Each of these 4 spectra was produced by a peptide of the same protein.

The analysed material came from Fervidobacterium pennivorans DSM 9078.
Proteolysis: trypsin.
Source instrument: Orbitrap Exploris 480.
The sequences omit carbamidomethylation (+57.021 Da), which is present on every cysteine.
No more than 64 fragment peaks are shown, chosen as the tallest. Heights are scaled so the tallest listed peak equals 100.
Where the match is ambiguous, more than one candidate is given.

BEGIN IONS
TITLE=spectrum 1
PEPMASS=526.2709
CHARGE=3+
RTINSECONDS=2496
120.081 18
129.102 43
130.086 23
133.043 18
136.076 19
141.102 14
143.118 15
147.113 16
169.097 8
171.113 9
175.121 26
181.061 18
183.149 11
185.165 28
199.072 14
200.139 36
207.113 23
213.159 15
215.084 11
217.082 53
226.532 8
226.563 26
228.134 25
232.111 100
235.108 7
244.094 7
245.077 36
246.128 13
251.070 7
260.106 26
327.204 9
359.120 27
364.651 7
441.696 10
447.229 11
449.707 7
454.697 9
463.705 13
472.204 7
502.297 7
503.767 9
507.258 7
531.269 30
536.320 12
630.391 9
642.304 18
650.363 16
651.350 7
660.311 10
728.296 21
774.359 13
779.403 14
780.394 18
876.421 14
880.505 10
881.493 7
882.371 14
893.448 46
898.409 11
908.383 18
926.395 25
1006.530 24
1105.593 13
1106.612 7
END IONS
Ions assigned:
120.081,immonium F
129.102,y1-H2O
130.086,y1-NH3
147.113,y1
217.082,a2
245.077,b2
327.204,internal NIV
359.120,b3
447.229,y8^2
472.204,b4
503.767,y9^2
536.320,y5
650.363,y6
779.403,y7
780.394,b7-H2O
876.421,y8-NH3
893.448,y8
1006.530,y9
1105.593,y10
Peptide call: DENIVINENGGKFK (99%)

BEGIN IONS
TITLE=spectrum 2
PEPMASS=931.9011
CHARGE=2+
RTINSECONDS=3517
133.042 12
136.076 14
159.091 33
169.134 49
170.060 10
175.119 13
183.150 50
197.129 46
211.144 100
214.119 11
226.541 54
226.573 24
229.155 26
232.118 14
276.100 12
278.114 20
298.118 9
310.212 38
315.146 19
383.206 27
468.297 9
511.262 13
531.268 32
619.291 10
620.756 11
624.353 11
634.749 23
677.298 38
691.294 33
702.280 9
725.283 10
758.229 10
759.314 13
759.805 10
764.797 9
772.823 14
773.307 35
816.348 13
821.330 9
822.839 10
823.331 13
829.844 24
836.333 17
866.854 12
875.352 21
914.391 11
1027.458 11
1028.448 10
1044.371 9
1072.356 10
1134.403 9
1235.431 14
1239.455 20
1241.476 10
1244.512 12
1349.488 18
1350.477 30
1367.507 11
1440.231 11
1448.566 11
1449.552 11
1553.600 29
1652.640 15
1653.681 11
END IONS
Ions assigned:
133.042,immonium C(cam)
136.076,immonium Y
159.091,immonium W
169.134,internal PV-CO
183.150,a2
197.129,internal PV
211.144,b2
214.119,internal NV
278.114,internal YN
310.212,b3
315.146,internal WQ
383.206,internal PVW
511.262,internal PVWQ
619.291,y5
624.353,b5
691.294,b11^2
772.823,b12^2
821.330,b13-NH3^2
829.844,b13^2
836.333,y7
866.854,y14-NH3^2
875.352,y14^2
1027.458,b8
1239.455,y10
1244.512,b10
1349.488,y11-H2O
1350.477,y11-NH3
1367.507,y11
1553.600,y12
1652.640,y13
Peptide call: IPVWQCQDCGHYNVS (99%)

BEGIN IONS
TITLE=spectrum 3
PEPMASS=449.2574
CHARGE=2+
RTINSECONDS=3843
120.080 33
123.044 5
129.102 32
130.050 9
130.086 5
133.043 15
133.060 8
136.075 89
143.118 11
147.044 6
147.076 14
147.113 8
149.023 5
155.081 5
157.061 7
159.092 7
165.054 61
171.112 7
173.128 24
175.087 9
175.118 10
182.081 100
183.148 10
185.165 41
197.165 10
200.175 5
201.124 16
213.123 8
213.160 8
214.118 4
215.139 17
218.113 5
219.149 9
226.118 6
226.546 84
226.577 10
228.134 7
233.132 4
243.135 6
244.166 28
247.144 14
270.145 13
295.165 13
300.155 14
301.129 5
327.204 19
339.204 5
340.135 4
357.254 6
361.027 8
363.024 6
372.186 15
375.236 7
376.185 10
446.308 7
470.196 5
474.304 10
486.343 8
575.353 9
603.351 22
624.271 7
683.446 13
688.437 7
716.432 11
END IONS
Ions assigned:
120.080,immonium F
136.075,immonium Y
182.081,y1
200.175,a2
295.165,y2
375.236,b3
376.185,internal FVE
446.308,a4
474.304,b4
575.353,a5
603.351,b5
688.437,a6
716.432,b6
Peptide call: KVFVELY (90%)

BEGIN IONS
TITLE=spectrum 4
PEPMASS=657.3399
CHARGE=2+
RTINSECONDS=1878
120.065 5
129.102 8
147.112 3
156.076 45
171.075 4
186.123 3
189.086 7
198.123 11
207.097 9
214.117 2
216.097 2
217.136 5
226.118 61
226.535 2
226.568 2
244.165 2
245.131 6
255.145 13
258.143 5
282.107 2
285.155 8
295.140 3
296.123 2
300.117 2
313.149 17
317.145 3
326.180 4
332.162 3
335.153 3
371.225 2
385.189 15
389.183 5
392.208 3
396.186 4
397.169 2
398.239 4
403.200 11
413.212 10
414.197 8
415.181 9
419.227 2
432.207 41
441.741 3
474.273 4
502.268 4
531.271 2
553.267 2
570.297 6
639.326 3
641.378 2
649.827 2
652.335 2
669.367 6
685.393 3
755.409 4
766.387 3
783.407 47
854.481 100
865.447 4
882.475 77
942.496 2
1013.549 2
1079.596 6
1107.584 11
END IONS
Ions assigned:
120.065,y1
186.123,a2
189.086,y2-H2O
207.097,y2
214.117,b2
295.140,internal PQS-H2O
313.149,internal PQS
317.145,y3-H2O
326.180,b6-H2O^2
335.153,y3
392.208,b7^2
414.197,y4-H2O
415.181,y4-NH3
432.207,y4
441.741,b8^2
531.271,y5
553.267,b5-NH3
570.297,b5
652.335,b6-NH3
669.367,b6
755.409,a7
766.387,b7-NH3
783.407,b7
854.481,a8
865.447,b8-NH3
882.475,b8
1079.596,a10
1107.584,b10
Peptide call: NVRAEVNVPQST (90%)

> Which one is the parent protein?
Valine--tRNA ligase (valS, H9UBI1).

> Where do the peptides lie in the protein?
KVFVELY (154-160), DENIVINENGGKFK (295-308), IPVWQCQDCGHYNVS (410-424), NVRAEVNVPQST (731-742).

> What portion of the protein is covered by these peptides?
Residues covered: 48; residues in the protein: 867; coverage: 6%.